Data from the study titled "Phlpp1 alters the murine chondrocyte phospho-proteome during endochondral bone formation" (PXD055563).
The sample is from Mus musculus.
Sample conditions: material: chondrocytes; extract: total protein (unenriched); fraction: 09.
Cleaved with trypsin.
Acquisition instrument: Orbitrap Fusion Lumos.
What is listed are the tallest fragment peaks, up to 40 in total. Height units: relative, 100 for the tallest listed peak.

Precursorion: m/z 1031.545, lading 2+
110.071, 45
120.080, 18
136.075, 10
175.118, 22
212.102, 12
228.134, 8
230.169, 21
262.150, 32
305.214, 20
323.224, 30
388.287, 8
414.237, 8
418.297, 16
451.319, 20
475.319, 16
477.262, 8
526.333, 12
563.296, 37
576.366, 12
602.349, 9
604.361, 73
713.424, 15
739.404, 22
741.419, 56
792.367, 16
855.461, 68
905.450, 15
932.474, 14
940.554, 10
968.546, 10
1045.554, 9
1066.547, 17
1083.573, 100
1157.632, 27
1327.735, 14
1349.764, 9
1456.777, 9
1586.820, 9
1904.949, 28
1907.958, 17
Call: (+304.21)-GDEEGIPAVVIDMSGLR (prob. 0.90)
Chemical formula: C82[13C]7H149N21[15N]2O30S
Calculated monoisotopic mass: 2061.0737 Da
Bond coverage: 7 of 16
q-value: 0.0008
Order not fixed by the main ion series: G1-D2, P7-D12, M13-L16
What each peak is: 563.296 y5, 1157.632 y11, 175.118 y1, 305.214 tag ion, 792.367 b5, 905.450 b6, 1327.735 y13, 1456.777 y14, 477.262 b2